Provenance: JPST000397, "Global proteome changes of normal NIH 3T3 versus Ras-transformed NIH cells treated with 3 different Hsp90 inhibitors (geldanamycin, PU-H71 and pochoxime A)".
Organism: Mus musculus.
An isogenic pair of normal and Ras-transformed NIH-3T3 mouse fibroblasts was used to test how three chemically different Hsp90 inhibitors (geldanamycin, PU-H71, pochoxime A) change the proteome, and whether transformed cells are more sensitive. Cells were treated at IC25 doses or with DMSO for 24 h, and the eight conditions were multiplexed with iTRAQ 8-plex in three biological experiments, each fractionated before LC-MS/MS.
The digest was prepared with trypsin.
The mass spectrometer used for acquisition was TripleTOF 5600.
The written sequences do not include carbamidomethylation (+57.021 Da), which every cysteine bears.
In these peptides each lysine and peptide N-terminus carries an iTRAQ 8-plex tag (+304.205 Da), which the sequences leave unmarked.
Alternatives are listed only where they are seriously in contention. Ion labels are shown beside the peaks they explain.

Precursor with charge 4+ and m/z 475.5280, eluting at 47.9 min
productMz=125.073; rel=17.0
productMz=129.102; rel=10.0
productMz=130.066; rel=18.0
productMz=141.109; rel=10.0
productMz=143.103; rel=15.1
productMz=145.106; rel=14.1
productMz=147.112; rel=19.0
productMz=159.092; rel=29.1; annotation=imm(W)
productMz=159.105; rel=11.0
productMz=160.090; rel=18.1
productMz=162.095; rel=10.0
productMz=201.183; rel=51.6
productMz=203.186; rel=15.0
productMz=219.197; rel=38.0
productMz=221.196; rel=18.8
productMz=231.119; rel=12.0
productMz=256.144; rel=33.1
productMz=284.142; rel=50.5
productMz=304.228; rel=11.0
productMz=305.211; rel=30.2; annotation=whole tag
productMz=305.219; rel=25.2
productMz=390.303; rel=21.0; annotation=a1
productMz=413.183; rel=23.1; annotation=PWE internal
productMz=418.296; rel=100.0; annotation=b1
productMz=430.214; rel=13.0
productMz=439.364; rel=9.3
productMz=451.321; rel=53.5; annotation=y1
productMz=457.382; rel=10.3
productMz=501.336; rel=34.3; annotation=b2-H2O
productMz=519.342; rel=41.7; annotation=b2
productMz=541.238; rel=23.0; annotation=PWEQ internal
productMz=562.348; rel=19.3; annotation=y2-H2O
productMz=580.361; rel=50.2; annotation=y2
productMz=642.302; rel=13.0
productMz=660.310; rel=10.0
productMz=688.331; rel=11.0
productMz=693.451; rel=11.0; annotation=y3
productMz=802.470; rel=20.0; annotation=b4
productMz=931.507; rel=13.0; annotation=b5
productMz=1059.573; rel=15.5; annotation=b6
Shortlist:
- LTPWEQFLEK	near certain, 99%
Chemical formula: C76[13C]14H139N19[15N]2O23
Calculated mass: 1898.0763 Da
Precursor mass error: +3.5 ppm
From protein: ESF1 homolog (Esf1, Q3V1V3)
Taxon: Mus musculus
Measured neutral mass: 1898.083 Da